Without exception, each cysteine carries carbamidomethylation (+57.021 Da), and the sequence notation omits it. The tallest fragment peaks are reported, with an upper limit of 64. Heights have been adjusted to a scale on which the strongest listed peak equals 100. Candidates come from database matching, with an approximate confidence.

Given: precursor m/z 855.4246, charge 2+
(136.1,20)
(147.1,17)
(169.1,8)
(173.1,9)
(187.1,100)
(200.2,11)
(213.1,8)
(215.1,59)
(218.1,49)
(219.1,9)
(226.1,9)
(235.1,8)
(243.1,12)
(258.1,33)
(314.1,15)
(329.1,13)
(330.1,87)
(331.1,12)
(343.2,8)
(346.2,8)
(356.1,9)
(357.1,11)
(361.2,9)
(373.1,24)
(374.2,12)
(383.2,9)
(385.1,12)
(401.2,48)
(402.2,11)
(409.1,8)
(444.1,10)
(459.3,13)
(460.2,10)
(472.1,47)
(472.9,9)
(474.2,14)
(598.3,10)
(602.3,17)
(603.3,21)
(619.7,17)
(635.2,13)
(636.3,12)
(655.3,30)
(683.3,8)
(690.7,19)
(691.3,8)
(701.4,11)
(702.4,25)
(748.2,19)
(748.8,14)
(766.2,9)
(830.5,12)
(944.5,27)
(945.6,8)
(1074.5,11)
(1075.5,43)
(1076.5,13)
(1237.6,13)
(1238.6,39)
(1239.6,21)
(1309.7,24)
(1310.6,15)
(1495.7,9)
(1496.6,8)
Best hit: DVDAAYMNKVELE[+14.0157]AK
Estimated probability: 0.80
Not ruled out: DVDAAYMNKVE[+14.0157]LEAK (prob. 0.05)
Matched peaks (first sequence): y1 +K (147.1) | y2 +A (218.1) | y3 +E[+14.0157] (361.2) | y4 +L (474.2) | y5 +E (603.3) | y6 +V (702.4) | y7 +K (830.5) | y8 +N (944.5) | y9 +M (1075.5) | y10 +Y (1238.6) | y11 +A (1309.7) | y11^2+ (655.3) | y13 +DA (1495.7) | b2 +DV (215.1) | b3 +D (330.1) | b4 +A (401.2) | b5 +A (472.1) | b6 +Y (635.2) | b7 +M (766.2) | y2-H2O (200.2) | y3-H2O (343.2) | b4-H2O (383.2) | a2 (187.1) | a4 (373.1) | b7-H2O or y13^2+ (748.2) | imm. Y (136.1) | b4 isotope (402.2) | y8 isotope (945.6) | y9 isotope (1076.5) | y10 isotope (1239.6) | y11 isotope (1310.6) | y13 isotope (1496.6)

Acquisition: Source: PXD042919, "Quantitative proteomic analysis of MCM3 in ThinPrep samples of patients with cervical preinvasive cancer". The sample was sourced from Homo sapiens. Sample conditions: material: cervical cytology cells (ThinPrep liquid-based sample); method: Orbitrap Fusion Lumos, DDA. The protease used was trypsin. Fragment tolerance: 0.5 m/z.